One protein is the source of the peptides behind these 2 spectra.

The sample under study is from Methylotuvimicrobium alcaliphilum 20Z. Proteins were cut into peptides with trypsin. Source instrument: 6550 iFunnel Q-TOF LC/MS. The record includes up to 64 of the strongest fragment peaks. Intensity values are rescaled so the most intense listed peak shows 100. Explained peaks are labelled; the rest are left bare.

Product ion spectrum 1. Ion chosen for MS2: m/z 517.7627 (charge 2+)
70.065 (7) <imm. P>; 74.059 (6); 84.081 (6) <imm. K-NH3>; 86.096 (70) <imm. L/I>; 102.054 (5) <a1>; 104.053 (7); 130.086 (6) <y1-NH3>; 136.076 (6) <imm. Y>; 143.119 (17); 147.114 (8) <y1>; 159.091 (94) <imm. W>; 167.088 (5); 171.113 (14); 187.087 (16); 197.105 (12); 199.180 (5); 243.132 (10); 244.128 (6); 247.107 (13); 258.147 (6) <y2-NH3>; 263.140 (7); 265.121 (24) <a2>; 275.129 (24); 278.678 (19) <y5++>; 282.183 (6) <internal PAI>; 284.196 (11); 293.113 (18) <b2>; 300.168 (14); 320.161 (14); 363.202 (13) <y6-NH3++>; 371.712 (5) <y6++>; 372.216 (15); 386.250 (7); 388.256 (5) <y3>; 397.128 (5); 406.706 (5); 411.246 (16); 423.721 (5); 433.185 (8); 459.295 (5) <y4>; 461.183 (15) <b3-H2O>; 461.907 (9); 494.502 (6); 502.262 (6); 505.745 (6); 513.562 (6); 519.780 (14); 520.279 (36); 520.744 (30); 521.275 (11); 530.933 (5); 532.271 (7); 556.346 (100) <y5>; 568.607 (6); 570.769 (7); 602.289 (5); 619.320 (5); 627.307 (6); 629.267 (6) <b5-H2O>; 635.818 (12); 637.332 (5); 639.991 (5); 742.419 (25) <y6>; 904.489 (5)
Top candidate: EYWPAIQK [90%]

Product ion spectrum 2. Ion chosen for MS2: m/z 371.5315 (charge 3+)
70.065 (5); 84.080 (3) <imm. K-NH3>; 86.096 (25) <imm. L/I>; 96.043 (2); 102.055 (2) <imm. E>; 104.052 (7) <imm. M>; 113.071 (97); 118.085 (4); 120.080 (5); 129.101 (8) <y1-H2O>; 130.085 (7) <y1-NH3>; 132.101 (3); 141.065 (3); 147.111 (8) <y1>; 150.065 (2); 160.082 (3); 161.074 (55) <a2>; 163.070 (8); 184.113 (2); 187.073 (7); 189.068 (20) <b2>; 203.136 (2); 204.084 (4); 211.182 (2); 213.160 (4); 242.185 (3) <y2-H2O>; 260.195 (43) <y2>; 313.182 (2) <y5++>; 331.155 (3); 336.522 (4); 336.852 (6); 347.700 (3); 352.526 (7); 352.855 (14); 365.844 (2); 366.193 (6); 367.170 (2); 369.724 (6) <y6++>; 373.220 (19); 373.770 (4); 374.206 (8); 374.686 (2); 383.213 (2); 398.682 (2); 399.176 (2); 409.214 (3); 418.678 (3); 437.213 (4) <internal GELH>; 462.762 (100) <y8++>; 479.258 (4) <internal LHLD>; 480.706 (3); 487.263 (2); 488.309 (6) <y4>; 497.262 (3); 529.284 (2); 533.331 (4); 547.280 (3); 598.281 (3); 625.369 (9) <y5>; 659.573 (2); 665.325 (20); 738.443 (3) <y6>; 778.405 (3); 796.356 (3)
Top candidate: GMGELHLDIK [90%]

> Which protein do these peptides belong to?
Elongation factor G (fusA, G4T3R0).

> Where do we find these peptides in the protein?
GMGELHLDIK (449-458), EYWPAIQK (533-540).

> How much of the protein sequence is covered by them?
Sequence coverage is 3% (18 of 694 residues).